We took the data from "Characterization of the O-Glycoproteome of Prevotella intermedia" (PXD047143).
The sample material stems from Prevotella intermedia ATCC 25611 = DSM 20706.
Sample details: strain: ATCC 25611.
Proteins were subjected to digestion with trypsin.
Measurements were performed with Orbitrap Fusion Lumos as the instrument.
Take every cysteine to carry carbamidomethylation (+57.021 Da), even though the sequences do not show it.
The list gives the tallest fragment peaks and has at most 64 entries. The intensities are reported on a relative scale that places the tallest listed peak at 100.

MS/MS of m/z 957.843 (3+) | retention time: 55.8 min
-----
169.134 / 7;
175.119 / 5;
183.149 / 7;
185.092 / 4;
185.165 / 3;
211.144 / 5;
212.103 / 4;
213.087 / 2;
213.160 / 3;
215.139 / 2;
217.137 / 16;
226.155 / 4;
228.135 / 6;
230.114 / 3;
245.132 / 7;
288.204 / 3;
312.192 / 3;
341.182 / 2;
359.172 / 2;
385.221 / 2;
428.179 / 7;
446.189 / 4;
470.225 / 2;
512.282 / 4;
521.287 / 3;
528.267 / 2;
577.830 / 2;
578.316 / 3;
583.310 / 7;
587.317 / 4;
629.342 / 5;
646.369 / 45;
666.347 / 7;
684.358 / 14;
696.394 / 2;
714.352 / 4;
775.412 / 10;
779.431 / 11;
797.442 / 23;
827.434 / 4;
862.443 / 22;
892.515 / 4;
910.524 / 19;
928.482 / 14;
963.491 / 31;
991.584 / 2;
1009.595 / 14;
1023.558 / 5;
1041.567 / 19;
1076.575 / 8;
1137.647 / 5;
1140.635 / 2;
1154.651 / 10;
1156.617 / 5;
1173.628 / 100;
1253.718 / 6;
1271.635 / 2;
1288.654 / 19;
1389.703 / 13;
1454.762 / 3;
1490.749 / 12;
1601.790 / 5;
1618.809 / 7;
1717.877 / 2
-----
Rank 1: IMPKDELTILVQTTDPLTSEPFNLR
Reliability: firm, 99%
Intensity explained: 81% | Precursor neutral mass: 2870.507 Da | Residues the ladder does not order: I1-M2, P3-E6, P21-N23
What each peak is:
175.119 y1
183.149 int(PL-CO)
185.092 int(DP-CO)
185.165 int(LV-CO)
211.144 int(PL)
212.103 int(QT-H2O)
213.087 int(DP)
213.160 int(LV)
215.139 int(LT)
217.137 a2
226.155 int(PK)
228.135 int(VQ)
230.114 int(QT)
245.132 b2
288.204 y2
312.192 int(PLT)
341.182 int(PKD)
359.172 int(PFN)
385.221 y3-NH3
446.189 int(QTTD)
470.225 int(PKDE)
512.282 b9-H2O 2+
521.287 b9 2+
528.267 int(PLTSE)
577.830 b10 2+
578.316 y10-H2O 2+
583.310 int(PKDEL)
587.317 y10 2+
629.342 y5-NH3
646.369 y5
684.358 int(PKDELT)
714.352 b6
775.412 y6
827.434 b7
862.443 y7
928.482 b8
963.491 y8
1023.558 b9-H2O
1041.567 b9
1076.575 y9
1154.651 b10
1173.628 y10
1253.718 b11
1271.635 y11-NH3
1288.654 y11
1389.703 y12
1490.749 y13
1601.790 y14-NH3
1618.809 y14
1717.877 y15